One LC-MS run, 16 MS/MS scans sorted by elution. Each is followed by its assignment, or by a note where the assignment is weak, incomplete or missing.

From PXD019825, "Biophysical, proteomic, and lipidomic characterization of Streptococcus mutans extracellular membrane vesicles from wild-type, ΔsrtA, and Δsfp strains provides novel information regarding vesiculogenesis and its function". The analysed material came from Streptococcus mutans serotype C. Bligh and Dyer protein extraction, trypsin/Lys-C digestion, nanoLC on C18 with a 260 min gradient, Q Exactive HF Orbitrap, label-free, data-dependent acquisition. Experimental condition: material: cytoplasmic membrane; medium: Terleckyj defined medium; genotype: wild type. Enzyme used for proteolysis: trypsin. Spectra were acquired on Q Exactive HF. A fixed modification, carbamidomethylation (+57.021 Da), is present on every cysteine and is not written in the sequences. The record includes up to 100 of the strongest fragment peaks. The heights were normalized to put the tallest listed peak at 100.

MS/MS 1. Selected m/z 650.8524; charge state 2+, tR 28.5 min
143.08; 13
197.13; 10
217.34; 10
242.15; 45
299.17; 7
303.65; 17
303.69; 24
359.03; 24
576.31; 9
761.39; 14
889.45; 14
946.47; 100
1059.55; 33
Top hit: AAVIGGANATSNVR
How sure: 0.90
Mods: none | Formula: C53H93N19O19 | Share of listed intensity explained: 73% | Bond coverage: 6 of 13
Ion assignments: 576.31: y5, 761.39: y7, 889.45: y9, 946.47: y10, 1059.55: y11, 143.08: b2, 242.15: b3, 299.17: int. IGGA

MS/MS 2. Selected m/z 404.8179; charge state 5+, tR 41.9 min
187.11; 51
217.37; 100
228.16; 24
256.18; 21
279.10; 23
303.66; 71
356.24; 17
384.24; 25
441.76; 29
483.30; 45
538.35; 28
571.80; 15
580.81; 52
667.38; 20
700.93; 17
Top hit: VRQVYDVYDSKEHLLR
How sure: 0.90
Mods: none | Formula: C90H142N26O27 | Share of listed intensity explained: 48% | Bond coverage: 6 of 15
Ion assignments: 538.35: y4, 441.76: y7 2+, 580.81: y9 2+, 256.18: b2, 384.24: b3, 483.30: b4, 571.80: y9-H2O 2+, 356.24: a3, 279.10: int. YD

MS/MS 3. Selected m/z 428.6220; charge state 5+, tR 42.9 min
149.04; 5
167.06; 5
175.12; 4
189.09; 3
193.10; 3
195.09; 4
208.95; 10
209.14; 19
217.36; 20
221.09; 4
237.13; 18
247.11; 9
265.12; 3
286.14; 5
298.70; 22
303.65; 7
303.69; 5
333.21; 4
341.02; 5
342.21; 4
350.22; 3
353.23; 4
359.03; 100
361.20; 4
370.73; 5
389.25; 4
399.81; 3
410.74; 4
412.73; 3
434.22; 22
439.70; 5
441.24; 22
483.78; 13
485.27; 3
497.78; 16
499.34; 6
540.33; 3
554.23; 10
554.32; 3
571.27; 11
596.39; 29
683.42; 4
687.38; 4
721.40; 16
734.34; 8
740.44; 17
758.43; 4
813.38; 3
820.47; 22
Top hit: KHGIEGVVVIGGDGSYHGAMR
How sure: 0.90
Mods: none | Formula: C92H147N29O28S | Share of listed intensity explained: 22% | Bond coverage: 8 of 20
Ion assignments: 175.12: y1, 434.22: y4, 571.27: y5, 286.14: y5 2+, 734.34: y6, 439.70: y8 2+, 554.23: y11 2+, 721.40: b7, 361.20: b7 2+, 820.47: b8, 410.74: b8 2+
Probably mixed in: HVILSHHGLLEYGSPVRPK [z=5] - 237.13: b2, 350.22: b3, 499.34: y4, 683.42: y6, 740.44: y7

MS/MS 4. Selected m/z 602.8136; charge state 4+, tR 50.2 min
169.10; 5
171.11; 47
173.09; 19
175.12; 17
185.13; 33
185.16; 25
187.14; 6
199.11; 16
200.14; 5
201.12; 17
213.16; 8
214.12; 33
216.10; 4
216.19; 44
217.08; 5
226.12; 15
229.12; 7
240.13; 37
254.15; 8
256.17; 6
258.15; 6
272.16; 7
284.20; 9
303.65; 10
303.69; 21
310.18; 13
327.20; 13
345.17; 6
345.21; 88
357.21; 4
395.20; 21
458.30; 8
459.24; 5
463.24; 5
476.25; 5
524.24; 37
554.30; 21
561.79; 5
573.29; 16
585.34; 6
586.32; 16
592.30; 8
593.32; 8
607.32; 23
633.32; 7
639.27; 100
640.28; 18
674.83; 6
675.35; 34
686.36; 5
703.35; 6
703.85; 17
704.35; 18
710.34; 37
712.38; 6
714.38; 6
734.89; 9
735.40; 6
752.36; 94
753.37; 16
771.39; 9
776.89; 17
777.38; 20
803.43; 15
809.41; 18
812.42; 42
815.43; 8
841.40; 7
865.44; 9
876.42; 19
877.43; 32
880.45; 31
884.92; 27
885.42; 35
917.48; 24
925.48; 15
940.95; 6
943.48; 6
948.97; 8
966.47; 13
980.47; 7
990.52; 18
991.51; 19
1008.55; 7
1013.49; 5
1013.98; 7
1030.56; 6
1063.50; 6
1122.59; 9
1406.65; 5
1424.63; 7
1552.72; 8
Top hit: VAIVEKSEFGGTCLNKGCIPTK
How sure: 0.99
Mods: only the fixed ones | Formula: C104H174N28O33S2 | Share of listed intensity explained: 26% | Bond coverage: 15 of 21
Ion assignments: 345.21: y3, 458.30: y4, 675.35: y6, 803.43: y7, 917.48: y8, 459.24: y8 2+, 1030.56: y9, 674.83: y12 2+, 703.35: y13 2+, 776.89: y14 2+, 841.40: y15 2+, 884.92: y16 2+, 948.97: y17 2+, 1013.49: y18 2+, 171.11: b2, 284.20: b3, 327.20: y3-H2O, 876.42: y16-NH3 2+, 216.10: int. GGT, 777.38: y14 2+ 13C, 885.42: y16 2+ 13C

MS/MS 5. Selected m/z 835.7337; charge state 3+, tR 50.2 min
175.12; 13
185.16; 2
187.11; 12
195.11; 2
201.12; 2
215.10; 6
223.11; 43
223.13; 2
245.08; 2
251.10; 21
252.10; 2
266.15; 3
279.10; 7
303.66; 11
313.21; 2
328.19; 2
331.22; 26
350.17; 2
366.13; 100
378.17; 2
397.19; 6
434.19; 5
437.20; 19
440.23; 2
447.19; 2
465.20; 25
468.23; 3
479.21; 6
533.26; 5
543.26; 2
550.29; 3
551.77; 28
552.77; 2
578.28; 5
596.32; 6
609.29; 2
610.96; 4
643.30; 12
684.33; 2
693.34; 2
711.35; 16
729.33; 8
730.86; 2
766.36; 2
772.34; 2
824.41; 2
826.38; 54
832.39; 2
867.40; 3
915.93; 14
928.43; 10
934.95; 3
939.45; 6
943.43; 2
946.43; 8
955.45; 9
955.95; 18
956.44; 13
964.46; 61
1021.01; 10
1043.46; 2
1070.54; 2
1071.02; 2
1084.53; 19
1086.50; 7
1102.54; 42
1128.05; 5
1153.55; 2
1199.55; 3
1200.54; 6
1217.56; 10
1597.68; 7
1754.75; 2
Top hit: SYDVLPPAMAKDDPYSAHTDRR
How sure: 0.99
Mods: none | Formula: C108H165N31O36S | Share of listed intensity explained: 71% | Bond coverage: 13 of 21
Ion assignments: 175.12: y1, 331.22: y2, 1102.54: y9, 551.77: y9 2+, 1217.56: y10, 609.29: y10 2+, 730.86: y12 2+, 766.36: y13 2+, 867.40: y15 2+, 915.93: y16 2+, 964.46: y17 2+, 1021.01: y18 2+, 1070.54: y19 2+, 1128.05: y20 2+, 251.10: b2, 366.13: b3, 465.20: b4, 578.28: b5, 832.39: b15 2+, 313.21: y2-H2O, 824.41: y7-H2O, 1084.53: y9-H2O, 543.26: y9-NH3 2+, 1199.55: y10-H2O, 1200.54: y10-NH3, 955.45: y17-H2O 2+, 955.95: y17-NH3 2+, 447.19: b4-H2O, 223.11: a2, 437.20: a4, 550.29: a5, 187.11: int. DV-CO, 195.11: int. PP, 215.10: int. DV, 266.15: int. PPA, 279.10: int. YD, 328.19: int. DVL, 378.17: int. YDV, 468.23: int. PPAMA

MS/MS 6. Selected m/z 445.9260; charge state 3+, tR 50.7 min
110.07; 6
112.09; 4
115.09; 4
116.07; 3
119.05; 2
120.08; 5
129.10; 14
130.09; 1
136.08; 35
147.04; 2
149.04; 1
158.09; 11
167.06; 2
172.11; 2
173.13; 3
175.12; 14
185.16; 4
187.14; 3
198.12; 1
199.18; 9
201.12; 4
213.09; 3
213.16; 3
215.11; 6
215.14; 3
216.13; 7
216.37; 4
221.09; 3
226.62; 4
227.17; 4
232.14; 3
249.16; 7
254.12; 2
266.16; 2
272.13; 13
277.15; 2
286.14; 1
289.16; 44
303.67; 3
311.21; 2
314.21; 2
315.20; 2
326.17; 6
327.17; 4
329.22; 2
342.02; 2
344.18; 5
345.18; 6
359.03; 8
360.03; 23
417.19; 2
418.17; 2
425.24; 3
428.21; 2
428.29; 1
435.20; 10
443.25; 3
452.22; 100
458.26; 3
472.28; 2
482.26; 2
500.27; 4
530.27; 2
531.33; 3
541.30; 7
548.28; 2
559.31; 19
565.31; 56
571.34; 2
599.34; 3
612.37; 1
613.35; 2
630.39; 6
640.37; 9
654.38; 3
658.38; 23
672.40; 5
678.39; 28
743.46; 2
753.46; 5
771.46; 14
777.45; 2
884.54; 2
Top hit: SKETLVLLYGGR
How sure: 0.98
Mods: none | Formula: C60H102N16O18 | Share of listed intensity explained: 78% | Bond coverage: 9 of 11
Ion assignments: 175.12: y1, 232.14: y2, 289.16: y3, 452.22: y4, 226.62: y4 2+, 565.31: y5, 678.39: y6, 777.45: y7, 216.13: b2, 345.18: b3, 559.31: b5, 658.38: b6, 771.46: b7, 884.54: b8, 158.09: y1-NH3, 215.11: y2-NH3, 272.13: y3-NH3, 435.20: y4-NH3, 548.28: y5-NH3, 198.12: b2-H2O, 327.17: b3-H2O, 428.21: b4-H2O, 541.30: b5-H2O, 640.37: b6-H2O, 753.46: b7-H2O, 630.39: a6, 743.46: a7, 185.16: int. LV-CO, 187.14: int. TL-CO, 199.18: int. LL-CO, 213.16: int. LV, 215.14: int. TL, 221.09: int. YG, 227.17: int. LL, 249.16: int. LY-CO, 277.15: int. LY, 314.21: int. TLV, 326.17: int. ETL-H2O, 344.18: int. ETL, 443.25: int. ETLV, 472.28: int. KETL, 112.09: imm R-NH3, 136.08: imm Y

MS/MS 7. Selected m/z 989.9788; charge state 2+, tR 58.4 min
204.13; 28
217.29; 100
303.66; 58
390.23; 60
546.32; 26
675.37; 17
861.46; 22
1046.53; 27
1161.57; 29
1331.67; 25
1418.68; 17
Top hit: GDSVTTSGLDGQSVEGVSVGK
How sure: 0.90
Mods: none | Formula: C80H135N23O35 | Share of listed intensity explained: 57% | Bond coverage: 8 of 20
Ion assignments: 204.13: y2, 390.23: y4, 546.32: y6, 675.37: y7, 861.46: y9, 1046.53: y11, 1161.57: y12, 1331.67: y14

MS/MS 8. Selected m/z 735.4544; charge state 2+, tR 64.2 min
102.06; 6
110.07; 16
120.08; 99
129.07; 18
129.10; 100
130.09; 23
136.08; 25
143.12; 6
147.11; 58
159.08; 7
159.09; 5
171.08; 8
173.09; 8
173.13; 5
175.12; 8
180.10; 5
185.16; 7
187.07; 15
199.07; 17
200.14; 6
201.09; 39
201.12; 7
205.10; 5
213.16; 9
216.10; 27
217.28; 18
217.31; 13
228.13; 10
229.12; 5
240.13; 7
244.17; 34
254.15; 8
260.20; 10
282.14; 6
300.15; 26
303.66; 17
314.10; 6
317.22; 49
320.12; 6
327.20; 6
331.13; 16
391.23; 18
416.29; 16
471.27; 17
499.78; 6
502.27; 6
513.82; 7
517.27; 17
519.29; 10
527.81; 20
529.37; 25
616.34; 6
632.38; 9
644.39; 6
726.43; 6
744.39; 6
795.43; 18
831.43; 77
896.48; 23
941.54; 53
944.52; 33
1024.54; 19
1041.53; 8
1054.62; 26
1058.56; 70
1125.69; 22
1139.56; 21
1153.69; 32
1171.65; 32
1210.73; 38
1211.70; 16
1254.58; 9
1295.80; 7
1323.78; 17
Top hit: KRVTEVLDLVGLK
How sure: 0.99
Mods: none | Formula: C66H120N18O19 | Share of listed intensity explained: 31% | Bond coverage: 5 of 12
Ion assignments: 147.11: y1, 260.20: y2, 317.22: y3, 416.29: y4, 529.37: y5, 941.54: b8, 471.27: b8 2+, 1054.62: b9, 527.81: b9 2+, 1153.69: b10, 129.10: y1-H2O, 130.09: y1-NH3, 1125.69: a10, 102.06: imm E
Probably mixed in: EAVLNISQVEVNR [z=2] - 175.12: y1, 201.09: b2, 300.15: b3, 517.27: y4, 616.34: y5, 744.39: y6, 831.43: y7, 944.52: y8, 1058.56: y9

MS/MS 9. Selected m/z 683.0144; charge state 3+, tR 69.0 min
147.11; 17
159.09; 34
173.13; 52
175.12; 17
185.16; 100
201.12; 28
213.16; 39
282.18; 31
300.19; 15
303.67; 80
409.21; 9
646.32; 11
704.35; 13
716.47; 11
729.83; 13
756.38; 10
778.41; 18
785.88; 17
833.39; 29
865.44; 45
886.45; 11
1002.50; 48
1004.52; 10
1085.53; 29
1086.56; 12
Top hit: LVSIIDDAAM[Oxidation]HSGQAIYAR
How sure: 0.90
Mods: oxidation on M10 | Formula: C88H143N25O29S | Share of listed intensity explained: 59% | Bond coverage: 8 of 18
Ion assignments: 175.12: y1, 409.21: y3, 778.41: y7, 865.44: y8, 1002.50: y9, 646.32: y12 2+, 213.16: b2, 300.19: b3, 282.18: b3-H2O, 185.16: a2, 173.13: int. SI-CO, 201.12: int. SI

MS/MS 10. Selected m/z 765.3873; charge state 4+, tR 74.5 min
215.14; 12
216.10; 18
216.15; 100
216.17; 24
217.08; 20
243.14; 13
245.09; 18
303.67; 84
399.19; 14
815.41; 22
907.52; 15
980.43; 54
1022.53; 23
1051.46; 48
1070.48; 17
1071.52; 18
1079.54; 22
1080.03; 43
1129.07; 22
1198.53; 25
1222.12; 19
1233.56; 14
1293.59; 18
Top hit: ASQSEISVVNQEHEQEIKDYIDQIKK
How sure: 0.60
Ion assignments: 907.52: y7, 1022.53: y16 2+, 1079.54: y17 2+, 1129.07: y18 2+, 1222.12: y20 2+, 1080.03: y17 2+ 13C

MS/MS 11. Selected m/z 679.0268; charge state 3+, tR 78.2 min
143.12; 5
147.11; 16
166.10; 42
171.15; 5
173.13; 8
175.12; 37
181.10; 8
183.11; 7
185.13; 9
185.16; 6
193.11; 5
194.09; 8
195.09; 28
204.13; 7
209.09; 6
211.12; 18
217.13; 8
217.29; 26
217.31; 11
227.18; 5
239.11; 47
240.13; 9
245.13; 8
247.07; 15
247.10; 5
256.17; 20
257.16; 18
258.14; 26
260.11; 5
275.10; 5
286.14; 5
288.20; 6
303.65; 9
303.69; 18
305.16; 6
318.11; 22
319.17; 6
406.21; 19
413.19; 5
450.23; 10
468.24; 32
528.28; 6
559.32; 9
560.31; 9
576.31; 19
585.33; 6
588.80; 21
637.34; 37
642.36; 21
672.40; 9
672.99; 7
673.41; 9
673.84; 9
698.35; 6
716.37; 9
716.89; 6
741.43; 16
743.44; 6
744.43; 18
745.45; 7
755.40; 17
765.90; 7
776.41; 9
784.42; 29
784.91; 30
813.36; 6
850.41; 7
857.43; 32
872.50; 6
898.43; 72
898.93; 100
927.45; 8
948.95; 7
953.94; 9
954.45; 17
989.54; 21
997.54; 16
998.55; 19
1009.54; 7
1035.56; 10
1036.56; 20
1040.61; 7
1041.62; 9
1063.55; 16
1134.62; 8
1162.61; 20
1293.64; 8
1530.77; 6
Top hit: [Gln->pyro-Glu]-QVKEPVRFYESIAVMQK
How sure: 0.90
Mods: cyclisation to pyroglutamate on the N-terminus | Formula: C93H147N23O26S | Share of listed intensity explained: 15% | Bond coverage: 6 of 16
Ion assignments: 147.11: y1, 406.21: y3, 576.31: y5, 784.42: y13 2+, 468.24: b4, 673.84: b11 2+, 1530.77: b13, 765.90: b13 2+, 257.16: y2-H2O, 258.14: y2-NH3, 450.23: b4-H2O, 183.11: a2

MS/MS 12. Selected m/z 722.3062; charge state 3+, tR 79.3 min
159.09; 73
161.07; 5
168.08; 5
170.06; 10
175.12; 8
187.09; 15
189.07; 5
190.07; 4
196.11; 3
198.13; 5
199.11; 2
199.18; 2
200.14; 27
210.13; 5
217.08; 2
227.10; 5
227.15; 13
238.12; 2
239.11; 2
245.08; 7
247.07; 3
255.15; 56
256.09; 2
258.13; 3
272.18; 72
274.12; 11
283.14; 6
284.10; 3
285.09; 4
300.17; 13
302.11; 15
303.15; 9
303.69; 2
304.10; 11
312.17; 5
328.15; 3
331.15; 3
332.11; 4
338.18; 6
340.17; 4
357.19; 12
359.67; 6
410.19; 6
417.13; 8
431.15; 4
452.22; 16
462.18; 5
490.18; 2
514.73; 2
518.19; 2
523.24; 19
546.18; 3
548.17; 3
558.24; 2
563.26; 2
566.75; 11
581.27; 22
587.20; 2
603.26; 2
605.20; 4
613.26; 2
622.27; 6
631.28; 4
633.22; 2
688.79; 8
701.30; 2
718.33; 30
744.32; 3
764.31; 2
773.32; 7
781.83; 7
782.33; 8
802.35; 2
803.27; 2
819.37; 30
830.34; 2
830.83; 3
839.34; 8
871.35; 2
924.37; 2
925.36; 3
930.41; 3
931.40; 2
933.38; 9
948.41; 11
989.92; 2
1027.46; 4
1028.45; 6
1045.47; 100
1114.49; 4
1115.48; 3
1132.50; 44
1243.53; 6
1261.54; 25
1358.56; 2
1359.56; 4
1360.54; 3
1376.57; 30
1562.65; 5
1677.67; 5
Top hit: WLGMDWDESPETHENYR
How sure: 0.99
Mods: none | Formula: C95H129N25O32S | Share of listed intensity explained: 76% | Bond coverage: 16 of 16
Ion assignments: 175.12: y1, 338.18: y2, 452.22: y3, 581.27: y4, 718.33: y5, 359.67: y5 2+, 819.37: y6, 410.19: y6 2+, 948.41: y7, 1045.47: y8, 523.24: y8 2+, 1132.50: y9, 566.75: y9 2+, 1261.54: y10, 631.28: y10 2+, 1376.57: y11, 688.79: y11 2+, 1562.65: y12, 781.83: y12 2+, 1677.67: y13, 839.34: y13 2+, 933.38: y15 2+, 989.92: y16 2+, 300.17: b2, 357.19: b3, 603.26: b5, 563.26: y4-H2O, 701.30: y5-NH3, 802.35: y6-NH3, 930.41: y7-H2O, 1027.46: y8-H2O, 1028.45: y8-NH3, 1114.49: y9-H2O, 1115.48: y9-NH3, 558.24: y9-NH3 2+, 1243.53: y10-H2O, 622.27: y10-H2O 2+, 1358.56: y11-H2O, 773.32: y12-NH3 2+, 830.34: y13-H2O 2+, 830.83: y13-NH3 2+, 924.37: y15-H2O 2+, 272.18: a2, 161.07: int. GM-CO, 189.07: int. GM, 199.11: int. PE-CO, 217.08: int. ES, 227.10: int. PE, 239.11: int. TH, 245.08: int. DE, 247.07: int. MD, 274.12: int. DW-CO, 302.11: int. DW, 304.10: int. GMD, 328.15: int. PET, 332.11: int. DES, 431.15: int. WDE, 518.19: int. WDES, 546.18: int. DWDE, 159.09: imm W, 782.33: y12 2+ 13C, 1359.56: y11-H2O 13C

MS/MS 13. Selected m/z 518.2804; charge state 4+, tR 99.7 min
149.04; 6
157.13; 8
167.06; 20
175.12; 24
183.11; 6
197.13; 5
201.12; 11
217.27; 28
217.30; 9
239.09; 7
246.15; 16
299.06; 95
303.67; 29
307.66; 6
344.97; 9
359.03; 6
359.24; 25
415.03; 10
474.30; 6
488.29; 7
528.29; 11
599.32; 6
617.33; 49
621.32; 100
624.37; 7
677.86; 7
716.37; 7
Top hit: RRWDISIQADLVEEIAR
How sure: 0.99
Mods: none | Formula: C90H148N28O28 | Share of listed intensity explained: 50% | Bond coverage: 9 of 16
Ion assignments: 175.12: y1, 246.15: y2, 359.24: y3, 488.29: y4, 617.33: y5, 307.66: b4 2+, 528.29: b8 2+, 621.32: b10 2+, 677.86: b11 2+, 183.11: int. IS-H2O, 201.12: int. IS

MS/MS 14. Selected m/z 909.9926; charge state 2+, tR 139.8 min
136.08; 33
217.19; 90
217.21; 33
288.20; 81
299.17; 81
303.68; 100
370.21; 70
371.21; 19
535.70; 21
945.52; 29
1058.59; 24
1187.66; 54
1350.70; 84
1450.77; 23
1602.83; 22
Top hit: AVQAVYELANMIIDLR
How sure: 0.90
Mods: none | Formula: C81H135N21O24S | Share of listed intensity explained: 60% | Bond coverage: 7 of 15
Ion assignments: 288.20: y2, 1058.59: y9, 1187.66: y10, 1350.70: y11, 299.17: b3, 370.21: b4, 945.52: b9, 136.08: imm Y

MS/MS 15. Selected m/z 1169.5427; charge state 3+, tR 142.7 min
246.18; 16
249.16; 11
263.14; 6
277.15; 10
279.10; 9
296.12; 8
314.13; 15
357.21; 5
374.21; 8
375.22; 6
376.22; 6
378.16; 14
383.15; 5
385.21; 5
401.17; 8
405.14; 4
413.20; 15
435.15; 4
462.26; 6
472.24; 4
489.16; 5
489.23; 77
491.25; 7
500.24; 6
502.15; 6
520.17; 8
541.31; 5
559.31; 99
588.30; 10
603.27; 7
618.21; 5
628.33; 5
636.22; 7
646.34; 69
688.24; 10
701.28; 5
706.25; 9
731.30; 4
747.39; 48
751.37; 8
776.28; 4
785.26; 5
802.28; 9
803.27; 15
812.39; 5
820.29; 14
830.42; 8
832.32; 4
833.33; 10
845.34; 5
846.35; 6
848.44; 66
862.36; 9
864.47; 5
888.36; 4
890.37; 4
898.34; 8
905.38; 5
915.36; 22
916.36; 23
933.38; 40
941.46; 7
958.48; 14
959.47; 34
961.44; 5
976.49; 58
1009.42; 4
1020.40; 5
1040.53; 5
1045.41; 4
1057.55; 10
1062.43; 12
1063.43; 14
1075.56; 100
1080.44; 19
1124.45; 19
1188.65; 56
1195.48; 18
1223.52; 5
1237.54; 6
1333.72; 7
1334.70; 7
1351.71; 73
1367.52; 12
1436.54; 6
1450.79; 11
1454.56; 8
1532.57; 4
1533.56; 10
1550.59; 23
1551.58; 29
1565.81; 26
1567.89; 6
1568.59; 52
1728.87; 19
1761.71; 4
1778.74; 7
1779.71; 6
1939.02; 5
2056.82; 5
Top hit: TMGDDWNLFDGDSNPLYDVYIVQTTSPSEVK
How sure: 0.90
Mods: none | Formula: C155H228N36O55S | Share of listed intensity explained: 85% | Bond coverage: 24 of 30
Ion assignments: 246.18: y2, 375.22: y3, 462.26: y4, 559.31: y5, 646.34: y6, 747.39: y7, 848.44: y8, 976.49: y9, 1075.56: y10, 1188.65: y11, 1351.71: y12, 1450.79: y13, 1565.81: y14, 1728.87: y15, 1939.02: y17, 405.14: b4, 520.17: b5, 706.25: b6, 820.29: b7, 933.38: b8, 1080.44: b9, 1195.48: b10, 1367.52: b12, 1454.56: b13, 1568.59: b14, 1778.74: b16, 2056.82: b18, 357.21: y3-H2O, 628.33: y6-H2O, 958.48: y9-H2O, 959.47: y9-NH3, 1057.55: y10-H2O, 502.15: b5-H2O, 688.24: b6-H2O, 802.28: b7-H2O, 803.27: b7-NH3, 915.36: b8-H2O, 916.36: b8-NH3, 1062.43: b9-H2O, 1063.43: b9-NH3, 1436.54: b13-H2O, 1550.59: b14-H2O, 1551.58: b14-NH3, 1761.71: b16-NH3, 905.38: a8, 249.16: int. LY-CO, 263.14: int. VY, 277.15: int. LY, 279.10: int. YD, 296.12: int. PSE-H2O, 314.13: int. PSE, 374.21: int. PLY, 376.22: int. VYI, 378.16: int. YDV, 401.17: int. SPSE, 413.20: int. PSEV, 435.15: int. FDGD, 489.23: int. PLYD, 491.25: int. LYDV, 588.30: int. PLYDV, 751.37: int. PLYDVY

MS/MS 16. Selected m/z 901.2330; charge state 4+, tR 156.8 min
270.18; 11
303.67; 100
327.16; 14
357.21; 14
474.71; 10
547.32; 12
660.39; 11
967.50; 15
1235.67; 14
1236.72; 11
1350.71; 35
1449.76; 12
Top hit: GIVSPANYNTPTQIVIGGEVAAVDYAVELLKGAGSK
How sure: 0.60
Ion assignments: 547.32: y6, 660.39: y7, 1350.71: y13, 1449.76: y14, 967.50: y20 2+, 270.18: b3, 357.21: b4, 1235.67: y25-H2O 2+, 327.16: int. PTQ